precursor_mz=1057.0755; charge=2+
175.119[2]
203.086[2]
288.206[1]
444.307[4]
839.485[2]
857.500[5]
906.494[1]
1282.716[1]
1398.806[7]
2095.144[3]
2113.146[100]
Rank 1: MAVGLGADVTIIDLNADRLR (highly likely, 90%)
Mods: none
Explained intensity: 98%
Backbone bonds with an ion: 7 of 19
Neutral mass: 2112.136 Da
Fragment assignments:
2113.146  prec
1398.806  y12
857.500  y7
444.307  y3
175.119  y1
839.485  y7-H2O
203.086  b2
1282.716  y11-NH3
288.206  y2
906.494  y17(2+)

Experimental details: Species: Bacillus subtilis subsp. subtilis str. 168. Sample conditions: strain: 168. Peptides were produced with trypsin as the protease. Instrument: Q Exactive.